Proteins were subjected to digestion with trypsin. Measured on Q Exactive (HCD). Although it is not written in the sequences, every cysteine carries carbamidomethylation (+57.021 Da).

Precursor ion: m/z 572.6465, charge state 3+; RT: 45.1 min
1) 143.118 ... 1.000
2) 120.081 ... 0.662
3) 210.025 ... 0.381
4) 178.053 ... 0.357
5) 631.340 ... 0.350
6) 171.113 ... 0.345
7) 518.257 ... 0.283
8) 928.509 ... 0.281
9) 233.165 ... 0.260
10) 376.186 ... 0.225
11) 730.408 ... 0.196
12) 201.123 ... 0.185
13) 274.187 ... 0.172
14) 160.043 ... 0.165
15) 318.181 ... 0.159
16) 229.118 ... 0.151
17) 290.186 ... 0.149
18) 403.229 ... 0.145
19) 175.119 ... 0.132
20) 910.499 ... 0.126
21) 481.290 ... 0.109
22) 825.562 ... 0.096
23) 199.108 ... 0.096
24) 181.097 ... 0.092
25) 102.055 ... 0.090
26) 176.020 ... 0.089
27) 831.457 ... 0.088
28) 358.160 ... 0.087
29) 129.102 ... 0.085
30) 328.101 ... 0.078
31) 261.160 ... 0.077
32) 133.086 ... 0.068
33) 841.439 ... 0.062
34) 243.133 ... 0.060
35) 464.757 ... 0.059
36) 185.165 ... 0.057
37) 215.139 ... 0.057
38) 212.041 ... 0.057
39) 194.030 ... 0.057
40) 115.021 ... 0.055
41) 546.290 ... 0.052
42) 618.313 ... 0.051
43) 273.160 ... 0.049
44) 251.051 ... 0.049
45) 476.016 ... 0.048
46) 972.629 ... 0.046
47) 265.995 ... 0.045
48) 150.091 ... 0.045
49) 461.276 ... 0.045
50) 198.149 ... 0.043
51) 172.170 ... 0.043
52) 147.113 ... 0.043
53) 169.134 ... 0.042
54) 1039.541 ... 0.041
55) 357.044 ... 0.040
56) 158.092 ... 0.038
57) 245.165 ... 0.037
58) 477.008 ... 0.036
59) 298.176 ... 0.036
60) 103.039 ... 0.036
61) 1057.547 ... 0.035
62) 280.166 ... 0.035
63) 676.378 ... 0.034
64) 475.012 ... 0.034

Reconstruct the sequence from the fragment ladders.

A neutral mass of 1714.918 Da follows from the precursor at m/z 572.6465 with charge 3+.

Reading from the C-terminal end, the y series starts at water plus a proton (19.018):
y1 175.119: +156.101 = R
y2 274.187: +99.068 = V
y3 403.229: +129.042 = E
y4 518.257: +115.028 = D
y5 631.340: +113.083 = L/I
y6 730.408: +99.068 = V
y7 831.457: +101.049 = T
y8 928.509: +97.052 = P
y9 1057.547: +129.038 = E
Beyond the last y ion, up to the whole peptide (MH+): 658.38 = residues left unassigned

b-ion ladder, read starting at the N-terminus, from a single proton (1.007):
b2 171.113: +170.106 = maybe A + V, or G + L/I; order not shown
b3 318.181: +147.068 = F
b5 546.290: +228.109 = maybe D + L/I, or E + V, or M + P; order not shown

Between the cleavages of b 546.290 and y 1057.547, by the precursor mass: 113.10 = L/I

Combined: <gap 170.106>F<gap 228.109>LEPTVLDEVR. These steps give only the mass of each gap. Any L could be I.

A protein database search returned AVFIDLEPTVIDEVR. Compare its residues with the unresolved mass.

170.106: AV, 170.106 by calculation
228.109: ID, 228.111 by calculation
Calculated mass 1714.914 Da; observed 1714.918 Da.

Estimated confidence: confident
Explained peaks: 102.06: Imm-E, 120.08: Imm-F, 143.12: a2, 158.09: y1-17, 171.11: b2, 175.12: y1, 181.10: int PT-18, 199.11: int PT, 201.12: int TV, 215.14: int LE-28, 229.12: int ID, 233.17: int FI-28, 243.13: int LE, 261.16: int FI, 274.19: y2, 280.17: int PTV-18, 290.19: a3, 298.18: int PTV, 318.18: b3, 358.16: int DLE, 376.19: int FID, 403.23: y3, 464.76: y8^2, 518.26: y4, 546.29: b5, 631.34: y5, 730.41: y6, 831.46: y7, 910.50: y8-18, 928.51: y8, 1039.54: y9-18, 1057.55: y9